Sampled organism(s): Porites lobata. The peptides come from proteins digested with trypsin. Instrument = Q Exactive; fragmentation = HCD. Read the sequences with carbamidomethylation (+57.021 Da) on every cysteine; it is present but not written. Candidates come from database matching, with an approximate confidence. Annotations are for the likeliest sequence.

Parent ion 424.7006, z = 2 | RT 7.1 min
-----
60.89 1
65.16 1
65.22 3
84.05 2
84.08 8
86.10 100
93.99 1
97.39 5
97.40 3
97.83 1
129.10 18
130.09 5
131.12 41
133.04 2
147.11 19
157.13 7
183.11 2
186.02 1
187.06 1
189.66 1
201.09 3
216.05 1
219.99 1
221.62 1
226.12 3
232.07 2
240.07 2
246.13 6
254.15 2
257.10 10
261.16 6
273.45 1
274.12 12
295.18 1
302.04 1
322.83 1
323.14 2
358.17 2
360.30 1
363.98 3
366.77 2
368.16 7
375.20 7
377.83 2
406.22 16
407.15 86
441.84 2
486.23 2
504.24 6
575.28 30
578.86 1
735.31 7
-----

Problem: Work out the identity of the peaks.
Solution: 147.11 = y1, 261.16 = y2, 375.20 = y3, 504.24 = y4, 575.28 = y5, 735.31 = y6, 368.16 = y6²⁺, 274.12 = b2, 129.10 = y1-H2O, 130.09 = y1-NH3, 358.17 = y3-NH3, 486.23 = y4-H2O, 246.13 = a2, 201.09 = int(AE), 232.07 = int(CA), 84.05 = imm(E-H2O), 84.08 = imm(K-NH3), 86.10 = imm(L/I), 133.04 = imm(C(cam))

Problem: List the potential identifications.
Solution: LCAENNK
Conf.: 95%

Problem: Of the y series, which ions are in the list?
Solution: y1, y2, y3, y4, y5 and y6.

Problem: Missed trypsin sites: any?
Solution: Missed cleavages: none.